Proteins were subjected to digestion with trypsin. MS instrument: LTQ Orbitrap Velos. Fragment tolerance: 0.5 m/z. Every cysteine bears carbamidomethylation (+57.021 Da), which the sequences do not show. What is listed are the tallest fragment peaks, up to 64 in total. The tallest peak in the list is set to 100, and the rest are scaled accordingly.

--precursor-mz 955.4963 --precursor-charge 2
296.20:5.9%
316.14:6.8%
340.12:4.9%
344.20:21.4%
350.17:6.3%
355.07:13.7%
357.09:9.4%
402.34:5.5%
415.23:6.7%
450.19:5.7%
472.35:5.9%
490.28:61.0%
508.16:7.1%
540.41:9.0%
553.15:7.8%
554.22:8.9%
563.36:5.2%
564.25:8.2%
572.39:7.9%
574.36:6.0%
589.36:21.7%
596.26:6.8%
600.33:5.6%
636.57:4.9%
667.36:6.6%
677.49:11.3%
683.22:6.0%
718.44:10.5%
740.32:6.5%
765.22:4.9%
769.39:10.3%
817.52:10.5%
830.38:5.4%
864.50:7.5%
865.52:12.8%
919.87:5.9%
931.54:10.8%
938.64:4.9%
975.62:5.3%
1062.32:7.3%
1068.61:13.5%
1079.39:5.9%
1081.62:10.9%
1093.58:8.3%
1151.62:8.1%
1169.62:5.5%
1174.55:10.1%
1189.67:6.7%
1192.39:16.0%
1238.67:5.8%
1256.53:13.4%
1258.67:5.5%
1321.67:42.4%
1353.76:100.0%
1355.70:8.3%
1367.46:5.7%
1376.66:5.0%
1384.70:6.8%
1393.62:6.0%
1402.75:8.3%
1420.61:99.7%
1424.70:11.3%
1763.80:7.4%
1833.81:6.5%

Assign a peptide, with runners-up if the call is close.
LEDQAPSTHNVEVPFVK (prob. 99%)

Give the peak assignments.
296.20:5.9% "unknown"
316.14:6.8% "unknown"
340.12:4.9% "b3-H2O"
344.20:21.4% "unknown"
350.17:6.3% "unknown"
355.07:13.7% "unknown"
357.09:9.4% "unknown"
402.34:5.5% "unknown"
415.23:6.7% "unknown"
450.19:5.7% "unknown"
472.35:5.9% "y4-H2O"
490.28:61.0% "y4"
508.16:7.1% "unknown"
540.41:9.0% "unknown"
553.15:7.8% "unknown"
554.22:8.9% "unknown"
563.36:5.2% "unknown"
564.25:8.2% "unknown"
572.39:7.9% "y5-NH3"
574.36:6.0% "unknown"
589.36:21.7% "y5"
596.26:6.8% "unknown"
600.33:5.6% "unknown"
636.57:4.9% "unknown"
667.36:6.6% "unknown"
677.49:11.3% "y12 2+"
683.22:6.0% "unknown"
718.44:10.5% "y6"
740.32:6.5% "unknown"
765.22:4.9% "unknown"
769.39:10.3% "unknown"
817.52:10.5% "y7"
830.38:5.4% "unknown"
864.50:7.5% "unknown"
865.52:12.8% "unknown"
919.87:5.9% "unknown"
931.54:10.8% "y8"
938.64:4.9% "unknown"
975.62:5.3% "unknown"
1062.32:7.3% "unknown"
1068.61:13.5% "y9"
1079.39:5.9% "unknown"
1081.62:10.9% "unknown"
1093.58:8.3% "b10"
1151.62:8.1% "y10-H2O"
1169.62:5.5% "y10"
1174.55:10.1% "b11-H2O"
1189.67:6.7% "unknown"
1192.39:16.0% "unknown"
1238.67:5.8% "y11-H2O"
1256.53:13.4% "y11"
1258.67:5.5% "unknown"
1321.67:42.4% "b12"
1353.76:100.0% "y12"
1355.70:8.3% "unknown"
1367.46:5.7% "unknown"
1376.66:5.0% "unknown"
1384.70:6.8% "unknown"
1393.62:6.0% "unknown"
1402.75:8.3% "b13-H2O"
1420.61:99.7% "b13"
1424.70:11.3% "y13"
1763.80:7.4% "b16"
1833.81:6.5% "unknown"

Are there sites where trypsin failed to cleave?
None.

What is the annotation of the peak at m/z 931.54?
m/z 931.54 is y8: the last 8 residues (NVEVPFVK), charge 1+.